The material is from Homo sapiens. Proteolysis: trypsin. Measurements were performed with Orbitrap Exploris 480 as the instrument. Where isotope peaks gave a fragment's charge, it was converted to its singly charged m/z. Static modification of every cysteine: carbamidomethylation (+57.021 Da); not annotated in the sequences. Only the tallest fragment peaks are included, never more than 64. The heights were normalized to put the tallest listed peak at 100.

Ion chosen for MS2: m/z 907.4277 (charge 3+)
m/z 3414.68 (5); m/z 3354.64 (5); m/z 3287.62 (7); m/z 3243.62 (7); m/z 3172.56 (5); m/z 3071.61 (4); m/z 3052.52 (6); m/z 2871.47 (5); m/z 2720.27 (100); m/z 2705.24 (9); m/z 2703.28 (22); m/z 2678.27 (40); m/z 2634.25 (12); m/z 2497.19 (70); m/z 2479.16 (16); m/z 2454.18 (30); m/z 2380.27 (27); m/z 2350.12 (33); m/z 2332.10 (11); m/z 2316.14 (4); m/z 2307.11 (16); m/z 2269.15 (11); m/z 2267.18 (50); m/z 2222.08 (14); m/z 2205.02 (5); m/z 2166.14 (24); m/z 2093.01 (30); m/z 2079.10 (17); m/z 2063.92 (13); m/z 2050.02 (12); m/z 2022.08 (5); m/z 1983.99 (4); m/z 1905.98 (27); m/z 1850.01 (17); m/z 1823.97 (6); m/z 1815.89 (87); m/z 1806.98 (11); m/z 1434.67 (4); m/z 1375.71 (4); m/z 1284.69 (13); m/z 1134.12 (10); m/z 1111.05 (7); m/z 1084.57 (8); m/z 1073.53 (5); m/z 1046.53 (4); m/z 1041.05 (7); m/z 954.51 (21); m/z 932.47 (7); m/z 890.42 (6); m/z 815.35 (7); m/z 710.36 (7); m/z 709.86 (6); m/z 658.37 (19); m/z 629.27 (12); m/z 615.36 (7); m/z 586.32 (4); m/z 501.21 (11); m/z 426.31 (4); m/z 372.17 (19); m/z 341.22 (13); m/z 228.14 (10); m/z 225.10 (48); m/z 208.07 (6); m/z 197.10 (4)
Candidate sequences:
* SHFEQWGTLTDCVVMRDPNTK[+43.0058]R (0.35)
Interpreted peaks: 658.37 y5, 709.86 y11^2, 225.10 b2, 372.17 b3, 501.21 b4, 629.27 b5, 815.35 b6, 2332.10 y19-NH3, 2479.16 y20-NH3, 197.10 a2, 2720.27 p, 710.36 y11^2 iso1